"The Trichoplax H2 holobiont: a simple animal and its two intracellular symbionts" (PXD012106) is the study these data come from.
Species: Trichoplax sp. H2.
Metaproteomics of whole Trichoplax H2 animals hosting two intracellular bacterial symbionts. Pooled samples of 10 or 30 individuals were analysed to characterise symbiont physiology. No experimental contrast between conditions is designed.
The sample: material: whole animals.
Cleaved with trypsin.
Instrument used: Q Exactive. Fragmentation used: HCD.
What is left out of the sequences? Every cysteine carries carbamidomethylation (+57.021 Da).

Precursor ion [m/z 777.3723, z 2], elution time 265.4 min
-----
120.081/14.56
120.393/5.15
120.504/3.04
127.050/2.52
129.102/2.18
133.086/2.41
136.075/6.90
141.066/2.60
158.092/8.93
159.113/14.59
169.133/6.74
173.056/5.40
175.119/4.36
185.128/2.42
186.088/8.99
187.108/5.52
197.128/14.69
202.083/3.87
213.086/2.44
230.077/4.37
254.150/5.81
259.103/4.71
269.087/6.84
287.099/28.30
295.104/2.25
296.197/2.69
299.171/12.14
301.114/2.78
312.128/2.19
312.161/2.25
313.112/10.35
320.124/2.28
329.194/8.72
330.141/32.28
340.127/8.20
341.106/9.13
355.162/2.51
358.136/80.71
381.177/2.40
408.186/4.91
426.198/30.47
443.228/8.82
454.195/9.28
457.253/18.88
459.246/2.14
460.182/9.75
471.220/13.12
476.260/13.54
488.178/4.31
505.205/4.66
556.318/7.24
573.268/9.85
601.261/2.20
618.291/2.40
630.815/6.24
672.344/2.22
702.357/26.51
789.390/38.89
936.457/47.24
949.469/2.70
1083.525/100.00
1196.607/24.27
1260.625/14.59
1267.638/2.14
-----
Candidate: GDNAIFFSPEFGPR
Chance of being right: 0.99
Runners-up: none
Mods: none
Monoisotopic mass: 1552.7310 Da
Matched intensity: 71%
Backbone bonds with an ion: 10 of 13
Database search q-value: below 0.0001
Annotated peaks:
-----
120.081/14.56 (immonium F)
120.393/5.15 (n/a)
120.504/3.04 (n/a)
127.050/2.52 (n/a)
129.102/2.18 (n/a)
133.086/2.41 (n/a)
136.075/6.90 (n/a)
141.066/2.60 (n/a)
158.092/8.93 (y1-NH3)
159.113/14.59 (n/a)
169.133/6.74 (n/a)
173.056/5.40 (b2)
175.119/4.36 (y1)
185.128/2.42 (int. AI)
186.088/8.99 (int. NA)
187.108/5.52 (n/a)
197.128/14.69 (n/a)
202.083/3.87 (int. DN-CO)
213.086/2.44 (n/a)
230.077/4.37 (int. DN)
254.150/5.81 (n/a)
259.103/4.71 (a3)
269.087/6.84 (b3-H2O)
287.099/28.30 (b3)
295.104/2.25 (n/a)
296.197/2.69 (n/a)
299.171/12.14 (int. NAI)
301.114/2.78 (int. DNA)
312.128/2.19 (n/a)
312.161/2.25 (n/a)
313.112/10.35 (n/a)
320.124/2.28 (n/a)
329.194/8.72 (y3)
330.141/32.28 (a4)
340.127/8.20 (b4-H2O)
341.106/9.13 (b4-NH3)
355.162/2.51 (n/a)
358.136/80.71 (b4)
381.177/2.40 (n/a)
408.186/4.91 (n/a)
426.198/30.47 (n/a)
443.228/8.82 (a5)
454.195/9.28 (b5-NH3)
457.253/18.88 (n/a)
459.246/2.14 (n/a)
460.182/9.75 (n/a)
471.220/13.12 (b5)
476.260/13.54 (y4)
488.178/4.31 (n/a)
505.205/4.66 (n/a)
556.318/7.24 (n/a)
573.268/9.85 (n/a)
601.261/2.20 (b6-NH3)
618.291/2.40 (b6)
630.815/6.24 (n/a)
672.344/2.22 (n/a)
702.357/26.51 (y6)
789.390/38.89 (y7)
936.457/47.24 (y8)
949.469/2.70 (n/a)
1083.525/100.00 (y9)
1196.607/24.27 (y10)
1260.625/14.59 (n/a)
1267.638/2.14 (y11)
-----